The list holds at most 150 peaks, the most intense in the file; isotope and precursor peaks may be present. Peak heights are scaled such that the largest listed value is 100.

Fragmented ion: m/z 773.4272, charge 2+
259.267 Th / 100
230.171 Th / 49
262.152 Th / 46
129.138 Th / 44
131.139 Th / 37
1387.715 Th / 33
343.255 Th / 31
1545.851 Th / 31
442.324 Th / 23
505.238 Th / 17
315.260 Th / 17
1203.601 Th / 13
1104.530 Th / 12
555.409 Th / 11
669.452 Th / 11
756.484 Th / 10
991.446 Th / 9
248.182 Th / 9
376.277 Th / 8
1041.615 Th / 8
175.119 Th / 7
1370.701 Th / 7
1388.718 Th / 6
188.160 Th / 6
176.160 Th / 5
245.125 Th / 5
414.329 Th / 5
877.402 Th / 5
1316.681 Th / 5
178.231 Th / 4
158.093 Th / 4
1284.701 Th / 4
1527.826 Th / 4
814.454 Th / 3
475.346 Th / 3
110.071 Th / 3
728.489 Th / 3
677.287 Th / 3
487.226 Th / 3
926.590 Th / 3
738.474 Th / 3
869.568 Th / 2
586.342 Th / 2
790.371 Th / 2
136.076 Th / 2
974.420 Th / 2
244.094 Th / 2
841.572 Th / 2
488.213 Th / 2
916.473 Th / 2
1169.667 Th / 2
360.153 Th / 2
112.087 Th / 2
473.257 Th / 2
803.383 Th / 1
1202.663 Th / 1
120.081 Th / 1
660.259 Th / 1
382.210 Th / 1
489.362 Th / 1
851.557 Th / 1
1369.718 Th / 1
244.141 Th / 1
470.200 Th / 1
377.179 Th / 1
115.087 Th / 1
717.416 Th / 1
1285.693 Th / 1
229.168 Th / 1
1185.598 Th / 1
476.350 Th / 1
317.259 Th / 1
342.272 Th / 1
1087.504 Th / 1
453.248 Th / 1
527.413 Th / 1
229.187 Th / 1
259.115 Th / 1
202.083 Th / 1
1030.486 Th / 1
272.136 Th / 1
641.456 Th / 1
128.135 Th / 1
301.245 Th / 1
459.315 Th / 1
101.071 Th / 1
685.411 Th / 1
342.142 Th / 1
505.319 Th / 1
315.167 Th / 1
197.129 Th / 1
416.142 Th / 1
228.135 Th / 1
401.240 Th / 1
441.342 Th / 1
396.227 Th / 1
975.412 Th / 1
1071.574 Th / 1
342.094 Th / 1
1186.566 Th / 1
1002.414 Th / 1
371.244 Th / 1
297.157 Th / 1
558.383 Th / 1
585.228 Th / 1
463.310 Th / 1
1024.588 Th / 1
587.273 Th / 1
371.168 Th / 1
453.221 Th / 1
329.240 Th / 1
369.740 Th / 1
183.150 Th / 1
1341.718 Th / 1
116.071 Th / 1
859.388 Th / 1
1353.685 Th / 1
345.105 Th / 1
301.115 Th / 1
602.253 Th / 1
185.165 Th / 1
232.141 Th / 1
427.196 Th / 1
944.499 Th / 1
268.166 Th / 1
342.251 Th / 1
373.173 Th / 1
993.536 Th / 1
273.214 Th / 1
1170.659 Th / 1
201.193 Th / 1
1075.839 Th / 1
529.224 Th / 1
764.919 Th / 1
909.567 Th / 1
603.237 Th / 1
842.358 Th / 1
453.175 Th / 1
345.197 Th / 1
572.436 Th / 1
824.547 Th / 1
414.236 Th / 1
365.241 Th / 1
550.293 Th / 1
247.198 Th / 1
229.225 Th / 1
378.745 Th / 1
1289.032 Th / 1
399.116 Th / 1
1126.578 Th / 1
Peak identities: cleaved tag at 230.171, y2 at 262.152, tag reporter at 129.138, tag reporter at 131.139, b1 at 343.255, precursor at 1545.851, b2 at 442.324, y4 at 505.238, a1 at 315.260, y11 at 1203.601, y10 at 1104.530, b3 at 555.409, b4 at 669.452, b5 at 756.484, y9 at 991.446, b8 at 1041.615, y1 at 175.119, y2-NH3 at 245.125, a2 at 414.329, y8 at 877.402, y1-NH3 at 158.093, b10 at 1284.701, a5 at 728.489, y6 at 677.287, y4-H2O at 487.226, b7 at 926.590, b5-H2O at 738.474, b6 at 869.568, y7 at 790.371, y9-NH3 at 974.420, int. DQ at 244.094, a6 at 841.572, y4-NH3 at 488.213, b9 at 1169.667, y3-NH3 at 360.153, immonium R-NH3 at 112.087, y6-NH3 at 660.259, b6-H2O at 851.557, y2-H2O at 244.141, y3 at 377.179, y11-H2O at 1185.598, y10-NH3 at 1087.504, a3 at 527.413, int. NS at 202.083, a4 at 641.456, tag reporter at 128.135, immonium Q at 101.071, int. INS at 315.167, int. GDQD at 416.142, int. IN at 228.135, y11-NH3 at 1186.566, int. INS-H2O at 297.157, b8-NH3 at 1024.588, y8-H2O at 859.388, int. GDQ at 301.115, y5-H2O at 602.253, int. SLGD at 373.173, precursor-NH3^2 at 764.919, b7-NH3 at 909.567, y5-NH3 at 603.237, int. VINS at 414.236
Suggested sequence: [TMT6plex]-LVINSLGDQDSR
ID confidence: 99%
PTMs: a TMT 6/10/11-plex tag on the N-terminus
Chemical formula: C62[13C]4H113N18[15N]O23
Intensity explained: 63%
Cleavages seen: 11 of 11
From protein: Histidine--tRNA ligase (hisS, O32039)
Protein positions: 162-173
Precursor neutral mass: 1544.840 Da

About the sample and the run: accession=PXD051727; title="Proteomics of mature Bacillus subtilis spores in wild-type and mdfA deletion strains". Sample: Bacillus subtilis PY79. Recorded for this sample: strain: PY79; material: mature spores; extract: high pH reversed-phase peptide fraction; fraction: 4. enzyme=trypsin. These spectra were measured on Orbitrap Fusion.